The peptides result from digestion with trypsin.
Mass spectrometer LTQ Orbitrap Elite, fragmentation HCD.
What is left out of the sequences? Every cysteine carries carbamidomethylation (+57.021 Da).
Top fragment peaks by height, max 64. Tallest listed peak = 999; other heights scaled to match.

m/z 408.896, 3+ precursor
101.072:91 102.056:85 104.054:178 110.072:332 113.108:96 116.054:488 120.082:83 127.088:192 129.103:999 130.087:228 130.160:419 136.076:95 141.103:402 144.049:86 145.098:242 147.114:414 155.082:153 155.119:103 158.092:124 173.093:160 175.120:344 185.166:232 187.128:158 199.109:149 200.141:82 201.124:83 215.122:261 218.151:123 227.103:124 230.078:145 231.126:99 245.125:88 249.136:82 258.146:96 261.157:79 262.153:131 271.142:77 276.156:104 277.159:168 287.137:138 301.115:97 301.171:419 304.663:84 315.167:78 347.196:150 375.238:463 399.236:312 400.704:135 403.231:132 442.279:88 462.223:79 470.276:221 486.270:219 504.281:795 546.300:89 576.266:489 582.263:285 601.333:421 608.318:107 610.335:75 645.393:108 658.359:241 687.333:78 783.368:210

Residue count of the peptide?
Residues: 11.

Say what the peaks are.
110.072,imm. H
129.103,y1-H2O
130.087,y1-NH3
147.114,y1
200.141,y2-H2O
201.124,y2-NH3
218.151,y2
249.136,b2-NH3
287.137,TAN internal
304.663,b5++
315.167,y3-NH3
403.231,y4
486.270,y5-H2O
504.281,y5
608.318,b5

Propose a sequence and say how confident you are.
KHNIDITANAK [99%]